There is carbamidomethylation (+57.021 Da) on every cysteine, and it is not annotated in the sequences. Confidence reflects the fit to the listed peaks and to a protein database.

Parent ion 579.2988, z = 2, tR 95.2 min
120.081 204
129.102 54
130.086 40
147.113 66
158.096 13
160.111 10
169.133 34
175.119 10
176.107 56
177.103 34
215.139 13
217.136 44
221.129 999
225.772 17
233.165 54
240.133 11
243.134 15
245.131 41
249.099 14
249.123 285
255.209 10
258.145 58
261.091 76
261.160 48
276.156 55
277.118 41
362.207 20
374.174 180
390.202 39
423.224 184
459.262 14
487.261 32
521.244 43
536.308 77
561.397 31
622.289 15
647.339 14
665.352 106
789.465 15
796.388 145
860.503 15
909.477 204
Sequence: TFLMEIFEK
Chance of being right: 0.99
Modified residues: none
Elemental formula: C55H84N10O15S
Theoretical neutral mass: 1156.5838 Da
Error: -0.7 ppm
Matched intensity: 92%
Protein: Hydroxymethylglutaryl-CoA synthase (HMGS1, A0A3Q7IPS6)
Residues: 97-105
Taxon: Solanum lycopersicum
Residues whose order the peaks leave open: T1-F2
Peaks accounted for: immonium F at 120.08, y_1-H2O at 129.10, y_1-NH3 at 130.09, y_1 at 147.11, int. EI-CO at 215.14, int. LM-CO at 217.14, a_2 at 221.13, int. FL-CO at 233.17, int. EI at 243.13, int. LM at 245.13, b_2 at 249.12, y_2-H2O at 258.15, int. ME at 261.09, int. FL at 261.16, y_2 at 276.16, int. FE at 277.12, b_3 at 362.21, int. LME at 374.17, int. EIF at 390.20, y_3 at 423.22, int. LMEI at 487.26, int. FLME at 521.24, y_4 at 536.31, b_5 at 622.29, y_5-H2O at 647.34, y_5 at 665.35, y_6 at 796.39, y_7 at 909.48

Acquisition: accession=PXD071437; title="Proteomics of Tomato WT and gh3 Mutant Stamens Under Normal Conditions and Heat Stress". Material from Solanum lycopersicum was analysed. Experimental condition: strain: Micro-Tom; material: stamens from 10 mm floral buds. Digestion of the proteins employed trypsin. Instrument = Q Exactive.